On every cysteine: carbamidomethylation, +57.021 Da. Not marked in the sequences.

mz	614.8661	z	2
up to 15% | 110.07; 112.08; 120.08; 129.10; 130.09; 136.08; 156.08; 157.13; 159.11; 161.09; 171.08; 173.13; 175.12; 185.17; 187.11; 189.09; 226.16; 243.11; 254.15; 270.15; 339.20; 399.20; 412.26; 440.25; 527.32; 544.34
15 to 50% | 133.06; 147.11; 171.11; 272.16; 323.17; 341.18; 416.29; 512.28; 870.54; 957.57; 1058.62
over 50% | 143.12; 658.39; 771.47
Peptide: GLTSVINQK[+27.9949]LK
Estimated confidence: strong
Modified residues: formylation on K9; Error: -0.8 ppm; Share of listed intensity explained: 77%; Bond coverage: 8 of 10; Species: Homo sapiens
Fragment matches: y6 = 771.47; a2 = 143.12; y5 = 658.39; b2 = 171.11; y8 = 957.57; y7 = 870.54; y9 = 1058.62; y3 = 416.29; b4-H2O = 341.18; y1 = 147.11; b3 = 272.16; internal INQK[+27.9949] = 512.28; internal TS-H2O = 171.08; b5-H2O = 440.25; y1-H2O = 129.10; b3-H2O = 254.15; internal TS = 189.09; y4-NH3 = 527.32; y1-NH3 = 130.09; y4 = 544.34; internal TS-CO = 161.09; internal NQ = 243.11; internal SV = 187.11; internal SV-CO = 159.11

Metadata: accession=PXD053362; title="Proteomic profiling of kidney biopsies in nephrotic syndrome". Organism(s): Homo sapiens. Sample details: material: laser-microdissected kidney biopsy tissue (FFPE); clinical group: idiopathic nephrotic syndrome. enzyme=trypsin. MS2 spectra: HCD, acquired on Orbitrap Exploris 480.